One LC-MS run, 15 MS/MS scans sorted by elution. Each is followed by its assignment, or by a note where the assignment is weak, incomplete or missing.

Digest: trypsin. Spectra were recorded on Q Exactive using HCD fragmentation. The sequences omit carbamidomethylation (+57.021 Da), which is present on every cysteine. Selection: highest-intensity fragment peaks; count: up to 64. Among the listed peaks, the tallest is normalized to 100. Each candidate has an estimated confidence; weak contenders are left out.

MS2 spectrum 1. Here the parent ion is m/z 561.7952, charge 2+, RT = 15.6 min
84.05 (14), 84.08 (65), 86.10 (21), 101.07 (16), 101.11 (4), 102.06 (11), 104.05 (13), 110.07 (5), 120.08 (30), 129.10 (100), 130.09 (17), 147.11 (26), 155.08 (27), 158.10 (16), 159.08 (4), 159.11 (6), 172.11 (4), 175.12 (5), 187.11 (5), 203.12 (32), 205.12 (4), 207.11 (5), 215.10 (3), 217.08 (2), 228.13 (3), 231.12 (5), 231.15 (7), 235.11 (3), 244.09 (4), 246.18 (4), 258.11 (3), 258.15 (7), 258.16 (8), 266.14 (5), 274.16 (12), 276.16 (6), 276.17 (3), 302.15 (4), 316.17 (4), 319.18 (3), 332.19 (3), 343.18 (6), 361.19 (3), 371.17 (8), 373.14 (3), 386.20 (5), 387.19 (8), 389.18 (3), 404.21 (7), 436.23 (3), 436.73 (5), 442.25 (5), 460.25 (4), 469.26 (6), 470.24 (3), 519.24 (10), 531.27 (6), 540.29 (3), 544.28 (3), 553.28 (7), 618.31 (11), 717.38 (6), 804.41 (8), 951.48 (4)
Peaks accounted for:
* 84.05 = Imm-E-H2O
* 84.08 = Imm-K-NH3
* 101.07 = Imm-Q
* 101.11 = Imm-K
* 102.06 = Imm-E
* 120.08 = Imm-F
* 129.10 = y1-H2O
* 130.09 = y1-NH3
* 147.11 = y1
* 172.11 = b1
* 258.15 = y2-H2O
* 276.16 = y2
* 302.15 = b2-NH3
* 319.18 = b2
* 373.14 = int(DQE)
* 386.20 = y3-H2O
* 387.19 = y3-NH3
* 389.18 = b3-NH3
* 404.21 = y3
* 519.24 = y4
* 553.28 = p-NH3 2+
* 618.31 = y5
* 717.38 = y6
* 804.41 = y7
* 951.48 = y8
Best match: [Carbamyl]-KFSVVDQEK
Confidence: 0.90
Mass error: +3.7 ppm; Matched intensity: 59%

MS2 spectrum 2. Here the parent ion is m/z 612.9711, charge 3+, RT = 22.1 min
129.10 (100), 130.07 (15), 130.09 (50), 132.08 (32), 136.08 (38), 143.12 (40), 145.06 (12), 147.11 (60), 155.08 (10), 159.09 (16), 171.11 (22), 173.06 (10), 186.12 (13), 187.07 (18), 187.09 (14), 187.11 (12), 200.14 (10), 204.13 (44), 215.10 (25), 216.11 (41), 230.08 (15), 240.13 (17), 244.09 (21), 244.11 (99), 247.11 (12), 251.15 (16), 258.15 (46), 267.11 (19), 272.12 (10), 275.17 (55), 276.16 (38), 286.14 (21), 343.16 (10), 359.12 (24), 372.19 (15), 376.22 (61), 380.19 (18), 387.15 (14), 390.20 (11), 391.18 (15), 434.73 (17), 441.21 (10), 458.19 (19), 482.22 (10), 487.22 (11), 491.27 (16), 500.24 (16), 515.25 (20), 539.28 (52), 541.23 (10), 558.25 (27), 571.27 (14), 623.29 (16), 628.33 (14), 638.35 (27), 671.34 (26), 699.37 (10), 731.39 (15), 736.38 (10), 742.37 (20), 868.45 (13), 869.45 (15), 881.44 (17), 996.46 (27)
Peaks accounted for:
* 129.10 = y1-H2O
* 130.09 = y1-NH3
* 136.08 = Imm-Y
* 143.12 = int(AV-CO)
* 145.06 = int(DG-CO)
* 147.11 = y1
* 171.11 = int(AV)
* 173.06 = int(DG)
* 186.12 = y2-H2O
* 187.07 = int(AD)
* 187.11 = y2-NH3
* 204.13 = y2
* 215.10 = int(VD)
* 230.08 = int(DGG)
* 244.09 = int(GGE)
* 244.11 = b4 2+
* 258.15 = y3-NH3
* 272.12 = int(VDG)
* 275.17 = y3
* 286.14 = int(AVD)
* 343.16 = int(AVDG)
* 359.12 = int(DGGE)
* 372.19 = b3
* 376.22 = y4
* 387.15 = int(EADA)
* 487.22 = b4
* 539.28 = y5
* 541.23 = b5-NH3
* 558.25 = b5
* 638.35 = y6
* 671.34 = b6
* 742.37 = b7
* 881.44 = y9
* 996.46 = y10
Best match: [Carbamyl]-KEADAIAVDGGEVYTAGK
Confidence: 0.80

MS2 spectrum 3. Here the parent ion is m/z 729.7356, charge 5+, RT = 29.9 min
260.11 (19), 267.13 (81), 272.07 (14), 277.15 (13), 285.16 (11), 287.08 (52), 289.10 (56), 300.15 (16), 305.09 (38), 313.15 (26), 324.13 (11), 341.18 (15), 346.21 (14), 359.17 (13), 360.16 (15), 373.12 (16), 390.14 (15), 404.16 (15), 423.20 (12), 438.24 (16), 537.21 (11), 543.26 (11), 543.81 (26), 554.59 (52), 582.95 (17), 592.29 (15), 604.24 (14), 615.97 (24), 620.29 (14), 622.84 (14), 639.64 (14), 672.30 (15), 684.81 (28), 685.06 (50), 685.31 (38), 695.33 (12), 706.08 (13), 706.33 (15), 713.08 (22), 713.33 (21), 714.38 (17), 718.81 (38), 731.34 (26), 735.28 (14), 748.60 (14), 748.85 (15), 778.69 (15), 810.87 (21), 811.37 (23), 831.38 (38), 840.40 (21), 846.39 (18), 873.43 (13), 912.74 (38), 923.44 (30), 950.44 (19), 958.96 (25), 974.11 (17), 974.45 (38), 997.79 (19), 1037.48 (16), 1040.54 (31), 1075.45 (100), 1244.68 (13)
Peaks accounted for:
* 267.13 = y2
* 287.08 = b3-H2O
* 300.15 = int(VEA)
* 305.09 = b3
* 324.13 = int(HAD)
* 341.18 = int(KPD)
* 390.14 = int(CQT)
* 404.16 = b4
* 423.20 = int(DVHA)
* 438.24 = int(KPDP)
* 537.21 = y4-H2O
* 604.24 = b6
* 735.28 = b7
* 912.74 = b25 3+
* 950.44 = b26 3+
* 974.11 = b27 3+
* 974.45 = b27 3+ 13C
* 997.79 = b28 3+
* 1075.45 = b10
Best match: GSCVEAMKPDPKPDGLSEHYDVHADIAAVCQTF
Confidence: 0.90
Mass error: +0.9 ppm; Matched intensity: 36%

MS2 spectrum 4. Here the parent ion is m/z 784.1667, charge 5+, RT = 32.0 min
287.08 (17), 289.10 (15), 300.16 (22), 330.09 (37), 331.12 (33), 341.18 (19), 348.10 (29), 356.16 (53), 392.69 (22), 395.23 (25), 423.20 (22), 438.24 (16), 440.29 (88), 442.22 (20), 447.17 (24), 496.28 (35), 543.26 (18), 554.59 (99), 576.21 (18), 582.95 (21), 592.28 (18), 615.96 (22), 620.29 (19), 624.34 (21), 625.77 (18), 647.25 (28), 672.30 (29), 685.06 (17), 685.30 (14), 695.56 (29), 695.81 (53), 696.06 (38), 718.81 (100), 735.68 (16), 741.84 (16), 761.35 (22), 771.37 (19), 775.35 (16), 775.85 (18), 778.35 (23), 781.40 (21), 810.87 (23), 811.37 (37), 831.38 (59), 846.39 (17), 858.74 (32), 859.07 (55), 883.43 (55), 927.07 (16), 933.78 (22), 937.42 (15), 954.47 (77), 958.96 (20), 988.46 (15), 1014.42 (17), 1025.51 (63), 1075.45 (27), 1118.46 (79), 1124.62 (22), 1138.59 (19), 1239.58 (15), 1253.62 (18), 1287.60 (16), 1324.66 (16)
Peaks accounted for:
* 300.16 = int(VEA)
* 330.09 = b3-H2O
* 341.18 = int(KPD)
* 348.10 = b3
* 392.69 = y6 2+
* 395.23 = y3
* 423.20 = int(DVHA)
* 438.24 = int(KPDP)
* 442.22 = y7 2+
* 447.17 = b4
* 496.28 = y4
* 576.21 = b5
* 624.34 = y5
* 647.25 = b6
* 672.30 = b12 2+
* 778.35 = b14 2+
* 858.74 = y23 3+
* 859.07 = y23 3+ 13C
* 883.43 = y7
* 927.07 = b25 3+
* 933.78 = y25 3+
* 954.47 = y8
* 1025.51 = y9
* 1118.46 = b10
* 1138.59 = y10
* 1253.62 = y11
* 1287.60 = y23 2+
* 1324.66 = y12
Best match: [Carbamyl]-GSCVEAMKPDPKPDGLSEHYDVHADIAAVCQTFTK
Confidence: 0.85
Mass error: +2.7 ppm; Matched intensity: 45%

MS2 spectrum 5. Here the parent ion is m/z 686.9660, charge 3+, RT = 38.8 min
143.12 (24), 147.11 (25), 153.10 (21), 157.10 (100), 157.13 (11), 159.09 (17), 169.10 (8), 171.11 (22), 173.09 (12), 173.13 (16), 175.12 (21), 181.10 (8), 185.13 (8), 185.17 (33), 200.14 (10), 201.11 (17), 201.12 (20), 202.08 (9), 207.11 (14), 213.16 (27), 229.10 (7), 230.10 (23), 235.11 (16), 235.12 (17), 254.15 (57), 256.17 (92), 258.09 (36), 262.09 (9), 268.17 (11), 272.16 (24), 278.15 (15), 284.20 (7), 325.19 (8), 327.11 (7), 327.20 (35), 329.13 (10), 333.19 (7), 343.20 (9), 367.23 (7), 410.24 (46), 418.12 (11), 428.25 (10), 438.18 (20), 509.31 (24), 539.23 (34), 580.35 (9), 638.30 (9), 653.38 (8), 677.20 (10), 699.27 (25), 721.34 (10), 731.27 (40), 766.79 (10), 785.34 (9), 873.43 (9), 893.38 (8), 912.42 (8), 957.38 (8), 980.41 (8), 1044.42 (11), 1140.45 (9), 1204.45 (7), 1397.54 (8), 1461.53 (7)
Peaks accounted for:
* 143.12 = int(VA-CO)
* 147.11 = y1
* 157.10 = b1
* 169.10 = int(AP)
* 171.11 = int(VA)
* 173.09 = int(AT)
* 173.13 = int(TV-CO)
* 201.12 = int(TV)
* 230.10 = int(PC-CO)
* 254.15 = int(VAT-H2O)
* 256.17 = b2
* 258.09 = int(PC)
* 262.09 = int(TC)
* 268.17 = int(VAP)
* 272.16 = int(VAT)
* 278.15 = y2
* 327.20 = b3
* 329.13 = int(APC)
* 343.20 = int(ATVA)
* 410.24 = b4-H2O
* 418.12 = int(PCC)
* 428.25 = b4
* 438.18 = y3
* 509.31 = b5-H2O
* 539.23 = y4
* 580.35 = b6-H2O
* 638.30 = y5
* 677.20 = int(PCCSGD)
* 699.27 = y12-CH4SO 2+
* 721.34 = y6-CH4SO
* 731.27 = y12 2+
* 766.79 = y13 2+
* 785.34 = y6
* 893.38 = y8-CH4SO
* 957.38 = y8
* 1044.42 = y9
* 1140.45 = y10-CH4SO
* 1204.45 = y10
* 1397.54 = y12-CH4SO
* 1461.53 = y12
Best match: [Carbamyl]-IVATVAPCCSGDM[Oxidation]VTCMK
Confidence: 0.90
Mass error: +2.4 ppm; Matched intensity: 74%

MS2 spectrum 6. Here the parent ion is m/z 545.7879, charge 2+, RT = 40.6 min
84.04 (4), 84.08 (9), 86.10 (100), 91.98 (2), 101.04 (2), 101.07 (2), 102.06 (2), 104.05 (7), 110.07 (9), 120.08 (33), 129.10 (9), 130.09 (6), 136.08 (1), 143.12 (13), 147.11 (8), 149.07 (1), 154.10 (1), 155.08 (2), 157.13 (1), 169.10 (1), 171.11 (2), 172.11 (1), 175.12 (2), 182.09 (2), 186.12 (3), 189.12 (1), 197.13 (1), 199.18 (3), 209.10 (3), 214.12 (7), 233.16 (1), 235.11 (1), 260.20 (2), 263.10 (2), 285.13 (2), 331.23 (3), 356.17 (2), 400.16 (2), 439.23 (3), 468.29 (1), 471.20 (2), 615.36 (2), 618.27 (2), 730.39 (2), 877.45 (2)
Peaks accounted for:
* 84.08 = Imm-K-NH3
* 86.10 = Imm-L/I
* 101.04 = b1
* 110.07 = Imm-H
* 120.08 = Imm-F
* 129.10 = y1-H2O
* 130.09 = y1-NH3
* 147.11 = y1
* 186.12 = a2
* 209.10 = int(HA)
* 214.12 = b2
* 235.11 = int(FD-CO)
* 260.20 = y2
* 263.10 = int(FD)
* 285.13 = int(FH)
* 331.23 = y3
* 356.17 = int(FHA)
* 400.16 = int(DFH)
* 439.23 = y7 2+
* 468.29 = y4
* 471.20 = int(DFHA)
* 615.36 = y5
* 730.39 = y6
* 877.45 = y7
Best match: [Carbamyl]-GIFDFHALK
Confidence: 0.85
Mass error: +0.5 ppm; Matched intensity: 80%

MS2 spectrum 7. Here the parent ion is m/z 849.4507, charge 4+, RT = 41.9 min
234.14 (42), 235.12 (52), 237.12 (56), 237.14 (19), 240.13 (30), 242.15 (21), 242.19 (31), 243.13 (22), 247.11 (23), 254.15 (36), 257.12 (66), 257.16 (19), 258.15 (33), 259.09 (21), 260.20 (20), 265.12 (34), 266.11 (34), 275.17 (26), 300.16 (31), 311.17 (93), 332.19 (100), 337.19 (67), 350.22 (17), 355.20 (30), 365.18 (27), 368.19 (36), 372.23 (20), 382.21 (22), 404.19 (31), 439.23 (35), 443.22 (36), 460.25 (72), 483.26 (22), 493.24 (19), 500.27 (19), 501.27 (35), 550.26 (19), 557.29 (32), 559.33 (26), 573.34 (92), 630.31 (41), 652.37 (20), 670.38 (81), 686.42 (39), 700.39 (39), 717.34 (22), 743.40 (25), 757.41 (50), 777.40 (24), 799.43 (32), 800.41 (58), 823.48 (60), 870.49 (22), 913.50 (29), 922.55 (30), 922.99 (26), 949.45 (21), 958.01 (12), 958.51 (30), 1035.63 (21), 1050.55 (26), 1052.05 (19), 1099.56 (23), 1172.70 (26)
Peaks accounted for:
* 254.15 = int(GPV)
* 257.12 = int(NAA)
* 257.16 = y2-H2O
* 258.15 = y2-NH3
* 275.17 = y2
* 300.16 = int(ELG)
* 311.17 = int(PVN)
* 332.19 = y3
* 350.22 = int(HIV)
* 355.20 = b3-NH3
* 368.19 = int(GPVN)
* 372.23 = b3
* 382.21 = int(PVNA)
* 404.19 = int(NAAF)
* 443.22 = y4-NH3
* 460.25 = y4
* 483.26 = b4-H2O
* 500.27 = int(LKEE)
* 501.27 = b4
* 573.34 = y5
* 630.31 = b5
* 686.42 = y6
* 743.40 = b6
* 799.43 = y14 2+
* 800.41 = b7
* 823.48 = y7
* 913.50 = b8
* 922.55 = y8
* 958.01 = y17 2+
* 1035.63 = y9
* 1050.55 = y19 2+
* 1099.56 = b10
* 1172.70 = y10
Best match: [Carbamyl]-SLKEELGIEGPVNAAFVCAGHHIVHIIQGQK
Confidence: 0.90
Mass error: +3.6 ppm; Matched intensity: 56%

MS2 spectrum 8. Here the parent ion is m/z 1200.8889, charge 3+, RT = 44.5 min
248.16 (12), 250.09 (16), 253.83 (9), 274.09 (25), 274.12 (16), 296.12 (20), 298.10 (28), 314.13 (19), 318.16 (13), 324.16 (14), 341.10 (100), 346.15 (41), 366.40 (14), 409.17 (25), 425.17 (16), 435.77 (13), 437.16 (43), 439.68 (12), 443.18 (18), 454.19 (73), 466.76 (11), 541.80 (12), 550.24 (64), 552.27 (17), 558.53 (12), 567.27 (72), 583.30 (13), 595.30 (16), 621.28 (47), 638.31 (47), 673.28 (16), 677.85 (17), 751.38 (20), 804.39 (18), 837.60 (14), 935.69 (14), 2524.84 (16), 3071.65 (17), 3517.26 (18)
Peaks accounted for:
* 248.16 = y2
* 296.12 = int(PDT-H2O)
* 314.13 = int(PDT)
* 324.16 = int(PPE)
* 341.10 = b2
* 443.18 = int(PDTE)
* 454.19 = b3
* 552.27 = int(PPELD)
* 567.27 = b4
* 638.31 = b5
* 804.39 = y7
Best match: [Carbamyl]-HCILAIQPDTEFTPPELDASSFHM[Oxidation]GPELCTK
Confidence: 0.40

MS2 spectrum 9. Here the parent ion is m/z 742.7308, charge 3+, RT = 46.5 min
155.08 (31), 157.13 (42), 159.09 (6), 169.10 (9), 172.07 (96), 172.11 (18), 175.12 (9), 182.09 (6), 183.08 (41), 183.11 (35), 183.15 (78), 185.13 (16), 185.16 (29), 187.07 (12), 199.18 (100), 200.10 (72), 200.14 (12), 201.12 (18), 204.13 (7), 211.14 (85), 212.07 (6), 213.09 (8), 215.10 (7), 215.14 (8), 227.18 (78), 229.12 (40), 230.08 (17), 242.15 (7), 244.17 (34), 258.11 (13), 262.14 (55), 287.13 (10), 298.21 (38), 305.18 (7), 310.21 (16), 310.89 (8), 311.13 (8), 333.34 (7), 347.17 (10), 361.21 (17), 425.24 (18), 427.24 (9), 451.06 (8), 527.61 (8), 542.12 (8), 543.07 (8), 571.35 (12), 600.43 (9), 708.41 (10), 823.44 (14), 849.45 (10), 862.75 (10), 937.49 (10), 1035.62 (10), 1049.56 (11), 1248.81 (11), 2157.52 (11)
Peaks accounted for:
* 172.07 = b1
* 262.14 = y2
* 361.21 = y3
* 427.24 = b3
* 571.35 = y5
* 708.41 = b6
* 823.44 = b7
* 849.45 = y7
* 937.49 = b8
Best match: [Carbamyl]-QVRPIADNLQAQFMPLVDK
Confidence: 0.90
Mass error: +3.5 ppm; Matched intensity: 18%

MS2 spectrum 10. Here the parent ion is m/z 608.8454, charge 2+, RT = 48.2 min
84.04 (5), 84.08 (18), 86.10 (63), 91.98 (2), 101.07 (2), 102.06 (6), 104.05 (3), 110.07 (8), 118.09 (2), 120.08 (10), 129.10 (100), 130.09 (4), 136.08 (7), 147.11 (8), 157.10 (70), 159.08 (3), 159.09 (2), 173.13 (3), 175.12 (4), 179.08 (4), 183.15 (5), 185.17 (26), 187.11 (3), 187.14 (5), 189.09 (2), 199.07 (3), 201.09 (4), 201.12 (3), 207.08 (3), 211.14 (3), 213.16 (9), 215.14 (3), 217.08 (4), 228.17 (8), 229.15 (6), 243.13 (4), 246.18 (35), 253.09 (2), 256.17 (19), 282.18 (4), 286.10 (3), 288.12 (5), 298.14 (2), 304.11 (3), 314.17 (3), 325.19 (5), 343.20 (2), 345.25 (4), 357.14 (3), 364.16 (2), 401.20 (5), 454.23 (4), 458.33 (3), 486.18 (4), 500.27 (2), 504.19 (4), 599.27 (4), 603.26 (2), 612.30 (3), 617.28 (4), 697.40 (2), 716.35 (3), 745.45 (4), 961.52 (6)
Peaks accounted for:
* 84.04 = Imm-E-H2O
* 84.08 = Imm-K-NH3
* 86.10 = Imm-L/I
* 102.06 = Imm-E
* 118.09 = y1
* 129.10 = a1
* 157.10 = b1
* 159.08 = int(SA)
* 185.17 = int(LV-CO)
* 187.11 = int(VS)
* 189.09 = int(SE-CO)
* 199.07 = int(SE-H2O)
* 201.09 = int(AE)
* 213.16 = int(LV)
* 215.14 = int(EL-CO)
* 217.08 = int(SE)
* 228.17 = a2
* 229.15 = y2-NH3
* 243.13 = int(EL)
* 246.18 = y2
* 256.17 = b2
* 286.10 = int(SES-H2O)
* 288.12 = int(ESA)
* 304.11 = int(SES)
* 314.17 = int(AEL)
* 325.19 = b3-H2O
* 343.20 = b3
* 345.25 = y3
* 401.20 = int(SAEL)
* 454.23 = b4-H2O
* 458.33 = y4
* 612.30 = b6-H2O
* 745.45 = y7
* 961.52 = y9
Best match: [Carbamyl]-LVSESAELVKV
Confidence: 0.90
Mass error: +4.3 ppm; Matched intensity: 79%

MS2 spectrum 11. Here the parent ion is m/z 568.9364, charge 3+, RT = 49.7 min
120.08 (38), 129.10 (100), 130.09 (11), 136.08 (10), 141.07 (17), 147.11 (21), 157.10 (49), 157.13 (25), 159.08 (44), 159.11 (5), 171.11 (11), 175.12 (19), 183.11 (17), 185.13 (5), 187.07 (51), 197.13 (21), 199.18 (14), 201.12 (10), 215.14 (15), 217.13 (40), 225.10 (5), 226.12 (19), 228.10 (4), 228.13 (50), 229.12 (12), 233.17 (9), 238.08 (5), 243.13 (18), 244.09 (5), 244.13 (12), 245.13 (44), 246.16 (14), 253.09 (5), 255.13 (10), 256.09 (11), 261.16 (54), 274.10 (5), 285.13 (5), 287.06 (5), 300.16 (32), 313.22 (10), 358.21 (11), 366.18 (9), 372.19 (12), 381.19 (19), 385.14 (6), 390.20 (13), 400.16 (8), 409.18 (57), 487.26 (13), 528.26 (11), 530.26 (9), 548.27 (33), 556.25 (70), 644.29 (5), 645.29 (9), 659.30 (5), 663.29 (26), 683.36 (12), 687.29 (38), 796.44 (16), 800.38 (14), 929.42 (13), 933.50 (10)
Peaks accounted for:
* 120.08 = Imm-F
* 129.10 = a1
* 130.09 = y1-NH3
* 141.07 = int(GT-H2O)
* 147.11 = y1
* 157.10 = b1
* 159.08 = int(GT)
* 201.12 = int(LD-CO)
* 215.14 = int(LE-CO)
* 225.10 = int(DH-CO)
* 229.12 = int(LD)
* 243.13 = int(LE)
* 244.09 = int(EN)
* 244.13 = a2
* 253.09 = int(DH)
* 256.09 = int(DGT-H2O)
* 261.16 = y2
* 274.10 = int(DGT)
* 285.13 = int(HF)
* 372.19 = y3-H2O
* 381.19 = a3
* 390.20 = y3
* 400.16 = int(DHF)
* 409.18 = b3
* 487.26 = int(MLEL)
* 528.26 = a4
* 530.26 = y5-H2O
* 548.27 = y5
* 556.25 = b4
* 645.29 = y6-H2O
* 659.30 = a5
* 663.29 = y6
* 687.29 = b5
* 800.38 = b6
* 929.42 = b7
Best match: [Carbamyl]-IDHFMLELDGTENK
Confidence: 0.85
Mass error: +2.9 ppm; Matched intensity: 62%

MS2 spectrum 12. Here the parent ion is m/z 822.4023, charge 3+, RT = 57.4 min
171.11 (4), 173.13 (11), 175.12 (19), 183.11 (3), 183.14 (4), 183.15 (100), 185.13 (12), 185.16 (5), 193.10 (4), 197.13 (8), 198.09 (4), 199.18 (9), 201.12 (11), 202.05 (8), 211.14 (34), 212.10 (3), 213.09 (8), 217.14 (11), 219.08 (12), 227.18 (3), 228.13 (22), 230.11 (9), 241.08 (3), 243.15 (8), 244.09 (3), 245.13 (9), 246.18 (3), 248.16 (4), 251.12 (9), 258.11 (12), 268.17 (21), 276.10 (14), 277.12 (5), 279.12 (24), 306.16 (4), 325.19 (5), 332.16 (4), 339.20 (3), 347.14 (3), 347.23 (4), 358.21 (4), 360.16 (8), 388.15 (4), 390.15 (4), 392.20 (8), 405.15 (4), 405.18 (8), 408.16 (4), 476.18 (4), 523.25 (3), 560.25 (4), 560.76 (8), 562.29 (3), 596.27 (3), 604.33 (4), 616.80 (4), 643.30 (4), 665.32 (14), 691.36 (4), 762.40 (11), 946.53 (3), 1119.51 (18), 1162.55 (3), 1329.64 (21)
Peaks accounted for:
* 175.12 = y1
* 228.13 = b2
* 306.16 = y2
* 560.25 = y10 2+
* 616.80 = y11 2+
* 643.30 = y5
* 665.32 = y12 2+
* 1119.51 = y10
* 1329.64 = y12
Best match: [Carbamyl]-LAMQEFM[Oxidation]ILPIGASNFHEAMR
Confidence: 0.20
Alternative assignments: [Carbamyl]-LAM[Oxidation]QEFMILPIGASNFHEAMR (confidence 0.10)

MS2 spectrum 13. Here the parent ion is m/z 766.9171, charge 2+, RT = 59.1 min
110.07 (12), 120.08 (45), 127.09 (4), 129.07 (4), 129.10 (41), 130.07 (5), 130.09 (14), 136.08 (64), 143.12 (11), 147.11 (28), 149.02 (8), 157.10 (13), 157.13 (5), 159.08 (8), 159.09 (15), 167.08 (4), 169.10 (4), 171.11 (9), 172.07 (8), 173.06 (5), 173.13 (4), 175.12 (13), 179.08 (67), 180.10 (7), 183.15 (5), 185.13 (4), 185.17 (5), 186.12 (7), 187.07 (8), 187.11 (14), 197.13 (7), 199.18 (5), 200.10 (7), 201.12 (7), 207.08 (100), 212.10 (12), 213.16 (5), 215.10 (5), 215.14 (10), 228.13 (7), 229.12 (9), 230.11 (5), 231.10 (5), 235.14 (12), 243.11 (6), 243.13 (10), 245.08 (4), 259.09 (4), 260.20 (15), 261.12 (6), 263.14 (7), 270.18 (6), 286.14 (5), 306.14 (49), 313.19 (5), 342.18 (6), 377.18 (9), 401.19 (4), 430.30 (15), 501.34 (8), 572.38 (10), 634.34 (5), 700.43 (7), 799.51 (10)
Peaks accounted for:
* 129.07 = int(AG)
* 129.10 = y1-H2O
* 130.09 = y1-NH3
* 136.08 = Imm-Y
* 143.12 = int(VA-CO)
* 147.11 = y1
* 159.09 = Imm-W
* 171.11 = int(VA)
* 172.07 = int(GN)
* 179.08 = a1
* 200.10 = int(QA)
* 207.08 = b1
* 228.13 = int(VQ)
* 243.11 = int(AGN)
* 260.20 = y2
* 306.14 = b2
* 313.19 = int(AAGL)
* 342.18 = int(VAGN)
* 377.18 = b3
* 430.30 = y4
* 501.34 = y5
* 572.38 = y6
* 700.43 = y7
* 799.51 = y8
Best match: [Carbamyl]-YVAGNWVQAAGLLK
Confidence: 0.90
Mass error: +3.2 ppm; Matched intensity: 62%

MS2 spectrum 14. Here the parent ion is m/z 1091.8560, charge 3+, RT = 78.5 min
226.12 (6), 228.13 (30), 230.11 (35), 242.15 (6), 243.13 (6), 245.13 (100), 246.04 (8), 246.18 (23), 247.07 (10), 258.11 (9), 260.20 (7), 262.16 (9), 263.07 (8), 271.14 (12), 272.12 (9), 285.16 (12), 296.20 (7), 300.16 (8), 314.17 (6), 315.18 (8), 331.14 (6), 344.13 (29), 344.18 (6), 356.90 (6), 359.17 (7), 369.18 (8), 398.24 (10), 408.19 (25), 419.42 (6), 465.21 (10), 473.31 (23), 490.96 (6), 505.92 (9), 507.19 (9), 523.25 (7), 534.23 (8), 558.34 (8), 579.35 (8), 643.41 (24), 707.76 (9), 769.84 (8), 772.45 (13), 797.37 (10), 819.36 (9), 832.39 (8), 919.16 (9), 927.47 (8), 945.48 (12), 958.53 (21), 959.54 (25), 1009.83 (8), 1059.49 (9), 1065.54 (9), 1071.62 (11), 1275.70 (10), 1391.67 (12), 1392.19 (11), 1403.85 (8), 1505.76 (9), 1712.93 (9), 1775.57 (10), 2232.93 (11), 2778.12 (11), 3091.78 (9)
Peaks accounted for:
* 246.18 = y2
* 263.07 = b2
* 473.31 = y4
* 507.19 = b4
* 643.41 = y6
* 772.45 = y7
* 958.53 = y8
* 959.54 = y8 13C
* 1071.62 = y9
* 1712.93 = y16
Best match: DM[Oxidation]PFYGGLCSFMHSGPVVAMIWEGLNIVK picked at isotope +2
Confidence: 0.75
Alternative assignments: DMPFYGGLCSFM[Oxidation]HSGPVVAMIWEGLNIVK picked at isotope +2 (confidence 0.10)

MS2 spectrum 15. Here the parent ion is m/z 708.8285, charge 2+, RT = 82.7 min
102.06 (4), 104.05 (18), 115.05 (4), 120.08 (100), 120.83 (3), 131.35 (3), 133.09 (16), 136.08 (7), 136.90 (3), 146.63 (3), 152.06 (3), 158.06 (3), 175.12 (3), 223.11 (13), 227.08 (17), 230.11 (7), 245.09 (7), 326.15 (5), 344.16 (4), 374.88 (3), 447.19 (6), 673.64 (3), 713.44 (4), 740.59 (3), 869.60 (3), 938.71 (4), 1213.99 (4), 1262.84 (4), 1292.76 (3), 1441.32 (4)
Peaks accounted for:
* 120.08 = Imm-F
* 136.08 = Imm-Y
* 158.06 = b1
* 223.11 = y2
* 227.08 = b2-H2O
* 245.09 = b2
* 326.15 = b3-H2O
* 344.16 = b3
* 447.19 = int(PFSD)
Best match: [Carbamyl]-NSVYQPFSDIFG
Confidence: 0.40